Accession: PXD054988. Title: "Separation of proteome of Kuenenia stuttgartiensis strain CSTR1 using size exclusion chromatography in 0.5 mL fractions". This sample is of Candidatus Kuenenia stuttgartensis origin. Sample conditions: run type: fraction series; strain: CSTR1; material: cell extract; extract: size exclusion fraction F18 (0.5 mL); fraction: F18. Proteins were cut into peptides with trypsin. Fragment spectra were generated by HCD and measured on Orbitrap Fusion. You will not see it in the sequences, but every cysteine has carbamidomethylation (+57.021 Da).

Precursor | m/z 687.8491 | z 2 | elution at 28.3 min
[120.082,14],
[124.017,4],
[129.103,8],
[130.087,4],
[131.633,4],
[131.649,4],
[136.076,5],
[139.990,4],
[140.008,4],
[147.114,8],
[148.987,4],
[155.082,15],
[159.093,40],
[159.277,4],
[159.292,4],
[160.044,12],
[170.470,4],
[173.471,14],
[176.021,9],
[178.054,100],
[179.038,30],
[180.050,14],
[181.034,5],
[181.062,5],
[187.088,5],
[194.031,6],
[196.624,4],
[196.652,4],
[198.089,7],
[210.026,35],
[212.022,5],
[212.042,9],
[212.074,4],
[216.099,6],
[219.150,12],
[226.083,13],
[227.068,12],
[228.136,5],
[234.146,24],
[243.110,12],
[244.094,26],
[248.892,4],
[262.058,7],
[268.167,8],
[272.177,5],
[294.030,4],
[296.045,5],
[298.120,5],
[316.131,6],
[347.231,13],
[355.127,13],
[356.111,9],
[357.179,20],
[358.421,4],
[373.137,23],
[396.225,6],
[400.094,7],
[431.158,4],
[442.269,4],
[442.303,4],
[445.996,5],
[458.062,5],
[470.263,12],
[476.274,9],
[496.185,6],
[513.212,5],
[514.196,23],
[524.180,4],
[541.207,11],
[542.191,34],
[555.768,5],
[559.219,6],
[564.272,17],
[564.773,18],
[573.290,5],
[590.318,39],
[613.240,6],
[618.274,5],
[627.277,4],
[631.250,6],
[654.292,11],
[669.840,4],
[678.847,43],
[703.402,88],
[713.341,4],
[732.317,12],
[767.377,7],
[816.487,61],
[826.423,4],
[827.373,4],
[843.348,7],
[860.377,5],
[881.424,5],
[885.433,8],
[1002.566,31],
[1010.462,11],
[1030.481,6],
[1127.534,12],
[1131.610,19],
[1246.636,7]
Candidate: QDEWIINELSK
P(correct): 99%
PTMs: none | Formula: C61H95N15O21 | Monoisotopic mass: 1373.6827 Da | Precursor mass error: +0.7 ppm | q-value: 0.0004 | Precursor neutral mass: 1373.684 Da | Order taken from the database: none
Peak identities:
147.11,y(1)
234.15,y(2)
347.23,y(3)
476.27,y(4)
590.32,y(5)
703.40,y(6)
816.49,y(7)
1002.57,y(8)
1131.61,y(9)
1246.64,y(10)
244.09,b(2)
373.14,b(3)
559.22,b(4)
129.10,y(1)-H2O
130.09,y(1)-NH3
573.29,y(5)-NH3
226.08,b(2)-H2O
227.07,b(2)-NH3
355.13,b(3)-H2O
356.11,b(3)-NH3
541.21,b(4)-H2O
542.19,b(4)-NH3
654.29,b(5)-H2O
767.38,b(6)-H2O
881.42,b(7)-H2O
1010.46,b(8)-H2O
216.10,a(2)
678.85,precursor-H2O^2
228.14,IN internal
298.12,EW-H2O internal
316.13,EW internal
357.18,INE internal
431.16,DEW internal
470.26,IINE internal
159.09,imm(W)